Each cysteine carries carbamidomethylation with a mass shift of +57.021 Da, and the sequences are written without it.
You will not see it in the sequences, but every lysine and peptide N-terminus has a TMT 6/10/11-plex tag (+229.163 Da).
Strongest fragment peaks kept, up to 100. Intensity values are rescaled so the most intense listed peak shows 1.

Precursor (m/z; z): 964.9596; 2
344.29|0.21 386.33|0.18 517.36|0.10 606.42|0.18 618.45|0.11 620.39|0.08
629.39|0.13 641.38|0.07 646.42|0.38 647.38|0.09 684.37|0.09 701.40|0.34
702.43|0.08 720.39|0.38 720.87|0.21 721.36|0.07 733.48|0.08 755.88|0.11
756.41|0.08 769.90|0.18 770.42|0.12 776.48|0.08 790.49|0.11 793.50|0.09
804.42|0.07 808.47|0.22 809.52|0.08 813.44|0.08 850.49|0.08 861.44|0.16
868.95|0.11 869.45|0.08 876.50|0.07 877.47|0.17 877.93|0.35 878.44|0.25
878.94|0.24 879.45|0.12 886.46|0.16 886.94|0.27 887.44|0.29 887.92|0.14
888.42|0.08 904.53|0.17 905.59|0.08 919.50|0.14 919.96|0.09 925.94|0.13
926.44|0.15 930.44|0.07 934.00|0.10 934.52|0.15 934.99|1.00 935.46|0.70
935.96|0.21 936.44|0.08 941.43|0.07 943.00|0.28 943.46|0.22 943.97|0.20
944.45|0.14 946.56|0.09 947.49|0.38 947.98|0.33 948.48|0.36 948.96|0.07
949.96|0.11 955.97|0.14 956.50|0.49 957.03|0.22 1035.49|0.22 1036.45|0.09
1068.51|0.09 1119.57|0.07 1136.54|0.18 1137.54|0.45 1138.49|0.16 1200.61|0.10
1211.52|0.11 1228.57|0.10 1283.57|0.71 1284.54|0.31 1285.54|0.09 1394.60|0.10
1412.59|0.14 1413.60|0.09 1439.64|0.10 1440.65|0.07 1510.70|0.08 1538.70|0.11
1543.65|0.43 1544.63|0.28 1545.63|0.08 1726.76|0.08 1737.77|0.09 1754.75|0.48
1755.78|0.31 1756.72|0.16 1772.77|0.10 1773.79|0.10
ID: RMEFTSSCPNVSER, 0.99
PTMs: only the fixed ones; Monoisotopic mass: 1927.9083 Da; Precursor error: -1.9 ppm; Share of listed intensity explained: 43%; Bonds covered: 12 of 13; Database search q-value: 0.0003; Residues the ladder does not order: P9-N10
Fragment assignments:
y6	701.40
y7	861.44
y8	948.48
y9	1035.49
y10	1136.54
y11	1283.57
y12	1412.59
y13	1543.65
b1	386.33
b2	517.36
b3	646.42
b4	793.50
b7	1068.51
b8	1228.57
b10	1439.64
b10(2+)	720.39
b11	1538.70
b11(2+)	769.90
b12(2+)	813.44
b13	1754.75
b13(2+)	877.93
y6-NH3	684.37
y8-H2O	930.44
y10-NH3	1119.57
y12-H2O	1394.60
b3-NH3	629.39
b4-NH3	776.48
b5-H2O	876.50
b5-NH3	877.47
b8-NH3	1211.52
b12-H2O(2+)	804.42
b13-NH3	1737.77
a3	618.45
a8	1200.61
prec-H2O(2+)	955.97
b3+i	647.38
y6+i	702.43
y9+i	1036.45
y11+i	1284.54
y12+i	1413.60
b10+i	1440.65
y13+i	1544.63
b13+i	1755.78

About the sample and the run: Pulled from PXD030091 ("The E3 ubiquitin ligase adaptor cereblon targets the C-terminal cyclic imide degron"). The study's record names Homo sapiens and Bos taurus. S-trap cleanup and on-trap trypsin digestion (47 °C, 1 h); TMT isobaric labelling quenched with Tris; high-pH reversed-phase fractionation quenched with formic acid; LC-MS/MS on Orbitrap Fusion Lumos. Sample conditions: material: eye lens; extract: tryptic peptides, high-pH reversed-phase fraction; fraction: 4. Protease used: trypsin. The instrument in this experiment was Orbitrap Fusion Lumos; ions were fragmented by CID. MS2 resolution: low (0.5 m/z tolerance).